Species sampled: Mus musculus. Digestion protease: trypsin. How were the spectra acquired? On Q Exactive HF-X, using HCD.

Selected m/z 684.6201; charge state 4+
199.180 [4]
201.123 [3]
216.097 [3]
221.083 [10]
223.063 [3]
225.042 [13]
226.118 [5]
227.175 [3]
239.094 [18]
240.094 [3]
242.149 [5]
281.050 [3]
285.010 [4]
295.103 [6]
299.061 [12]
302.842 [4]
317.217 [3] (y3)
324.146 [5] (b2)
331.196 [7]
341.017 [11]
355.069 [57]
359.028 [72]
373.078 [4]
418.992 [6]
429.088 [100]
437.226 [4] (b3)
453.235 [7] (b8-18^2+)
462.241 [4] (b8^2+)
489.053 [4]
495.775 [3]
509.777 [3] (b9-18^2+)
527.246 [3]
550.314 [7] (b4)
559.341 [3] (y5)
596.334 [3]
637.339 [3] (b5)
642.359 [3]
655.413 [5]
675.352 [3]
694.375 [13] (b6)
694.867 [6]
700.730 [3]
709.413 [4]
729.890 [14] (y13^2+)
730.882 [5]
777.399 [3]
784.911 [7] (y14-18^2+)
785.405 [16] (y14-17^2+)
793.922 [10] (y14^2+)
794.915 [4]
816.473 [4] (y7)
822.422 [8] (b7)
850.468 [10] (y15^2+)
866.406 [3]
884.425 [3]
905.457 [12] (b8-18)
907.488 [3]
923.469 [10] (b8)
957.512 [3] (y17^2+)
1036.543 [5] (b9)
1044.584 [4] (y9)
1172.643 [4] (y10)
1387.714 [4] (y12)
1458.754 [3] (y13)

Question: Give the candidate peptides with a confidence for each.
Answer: HWIISGQTLLQASQQDLEKELGIK
Match probability: 90%

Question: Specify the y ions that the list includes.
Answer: y3, y5, y7, y9, y10, y12, y13, y14, y15 and y17.

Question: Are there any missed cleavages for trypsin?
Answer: Yes: after K19 (1 in all).